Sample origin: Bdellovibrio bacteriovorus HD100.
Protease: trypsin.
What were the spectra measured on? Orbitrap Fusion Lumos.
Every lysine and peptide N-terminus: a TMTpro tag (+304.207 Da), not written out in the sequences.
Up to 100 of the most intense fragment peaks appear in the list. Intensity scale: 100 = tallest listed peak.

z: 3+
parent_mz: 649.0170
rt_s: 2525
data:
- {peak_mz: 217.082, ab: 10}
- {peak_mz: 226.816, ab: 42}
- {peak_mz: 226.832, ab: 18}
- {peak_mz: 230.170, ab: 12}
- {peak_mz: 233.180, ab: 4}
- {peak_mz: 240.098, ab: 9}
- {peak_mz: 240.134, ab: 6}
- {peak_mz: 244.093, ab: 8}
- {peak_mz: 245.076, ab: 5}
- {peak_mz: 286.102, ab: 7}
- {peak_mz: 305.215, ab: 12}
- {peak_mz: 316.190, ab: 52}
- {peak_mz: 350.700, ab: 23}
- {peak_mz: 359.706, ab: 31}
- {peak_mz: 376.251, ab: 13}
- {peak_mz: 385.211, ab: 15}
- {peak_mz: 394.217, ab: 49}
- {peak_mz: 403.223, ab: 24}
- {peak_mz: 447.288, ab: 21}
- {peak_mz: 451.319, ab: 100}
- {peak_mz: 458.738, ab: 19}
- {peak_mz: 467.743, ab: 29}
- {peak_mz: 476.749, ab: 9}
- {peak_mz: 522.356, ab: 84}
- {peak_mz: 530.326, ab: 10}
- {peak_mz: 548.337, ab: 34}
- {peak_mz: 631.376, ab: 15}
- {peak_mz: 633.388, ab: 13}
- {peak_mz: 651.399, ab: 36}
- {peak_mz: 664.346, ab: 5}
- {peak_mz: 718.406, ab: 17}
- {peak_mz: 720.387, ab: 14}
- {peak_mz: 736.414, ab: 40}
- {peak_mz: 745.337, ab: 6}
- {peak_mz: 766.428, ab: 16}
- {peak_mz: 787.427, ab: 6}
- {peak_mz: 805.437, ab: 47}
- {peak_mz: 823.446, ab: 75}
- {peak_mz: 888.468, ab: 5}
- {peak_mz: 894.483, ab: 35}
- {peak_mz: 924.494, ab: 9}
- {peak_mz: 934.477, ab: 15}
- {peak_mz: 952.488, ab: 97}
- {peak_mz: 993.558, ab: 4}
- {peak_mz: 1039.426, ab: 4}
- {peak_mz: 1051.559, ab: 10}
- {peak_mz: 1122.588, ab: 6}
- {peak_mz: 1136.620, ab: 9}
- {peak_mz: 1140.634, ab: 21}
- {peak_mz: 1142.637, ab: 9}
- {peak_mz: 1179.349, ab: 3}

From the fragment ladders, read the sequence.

Precursor at m/z 649.0170 and 3+, hence neutral mass 1944.029 Da.

Beginning at water plus a proton (19.018), read the y ions from the C-terminus:
y1 451.319: +432.301 = K(+304.21)
y2 522.356: +71.037 = A
y3 651.399: +129.043 = E
y4 766.428: +115.029 = D
y? 894.483: +128.055 = a gap consistent with Q, or A + G
y? 993.558: +99.075 = V
Gap from the last y ion to MH+: 951.48 = a stretch that the mass alone does not identify

b series, N-terminal end first, starting from the mass of a proton (1.007):
b1 376.251: +375.244 = A with the terminal +304.21
b2 447.288: +71.037 = A
b3 548.337: +101.049 = T
b5 736.414: +188.077 = a gap consistent with G + M, or S + T
b6 823.446: +87.032 = S
b7 952.488: +129.042 = E
b8 1051.559: +99.071 = V
b9 1122.588: +71.029 = A

Given the precursor mass, the b ion at 1122.588 and the y ion at 766.428 break bonds that are 57.03 apart: G

Partial sequence: AAT[188.077]SEVAGDEAK.

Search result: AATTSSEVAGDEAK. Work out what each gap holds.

TS accounts for the 188.077 gap (calc. 188.080).
The peptide's calculated mass is 1944.030 Da.

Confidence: 99%
Fragment matches:
451.319: y1+
952.488: b7+
522.356: y2+
823.446: b6+
805.437: b6-H2O+
736.414: b5+
651.399: y3+
894.483: y6+
548.337: b3+
403.223: y5-H2O++
447.288: b2+
718.406: b5-H2O+
766.428: y4+
631.376: b4-H2O+
934.477: b7-H2O+
376.251: b1+
633.388: y3-H2O+
305.215: tag ion
1051.559: b8+
217.082: internal-SE
530.326: b3-H2O+
924.494: a7+
244.093: internal-AGD
1122.588: b9+
245.076: internal-DE
993.558: y7+